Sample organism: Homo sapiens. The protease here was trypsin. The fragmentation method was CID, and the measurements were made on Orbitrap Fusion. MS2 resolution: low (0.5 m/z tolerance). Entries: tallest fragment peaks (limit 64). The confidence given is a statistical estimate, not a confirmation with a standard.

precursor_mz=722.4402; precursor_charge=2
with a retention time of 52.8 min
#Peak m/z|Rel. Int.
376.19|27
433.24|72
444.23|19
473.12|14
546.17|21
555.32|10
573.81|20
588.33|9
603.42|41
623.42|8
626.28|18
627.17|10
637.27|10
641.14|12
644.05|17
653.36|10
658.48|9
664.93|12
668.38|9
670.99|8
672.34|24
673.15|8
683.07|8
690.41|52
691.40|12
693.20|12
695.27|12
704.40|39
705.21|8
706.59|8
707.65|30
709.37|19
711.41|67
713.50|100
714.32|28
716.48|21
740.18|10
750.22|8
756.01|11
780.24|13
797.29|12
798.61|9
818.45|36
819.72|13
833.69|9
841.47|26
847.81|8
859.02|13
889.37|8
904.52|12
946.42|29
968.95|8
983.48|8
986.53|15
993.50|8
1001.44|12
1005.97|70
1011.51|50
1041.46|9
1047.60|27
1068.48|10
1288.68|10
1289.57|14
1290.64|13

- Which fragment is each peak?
    376.19 y1 +K[TMT6plex]
  433.24 y2 +G
  603.42 y4 +GI
  704.40 y5 +T
  818.45 y6 +N
  889.37 y7 +A
  946.42 y8 +G
  1047.60 y9 +T
  573.81 y10^2+ +V
  623.42 y11^2+ +V
  555.32 b6
  626.28 b7 +A
  841.47 b9 +NT
  1011.51 b11 +GI
  1068.48 b12 +G
  993.50 b11-H2O
  983.48 a11
  713.50 precursor-H2O^2+
  627.17 b7 13C
  705.21 y5 13C

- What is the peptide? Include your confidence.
  VVVVTGANTGIGK[TMT6plex]
ID confidence: 99%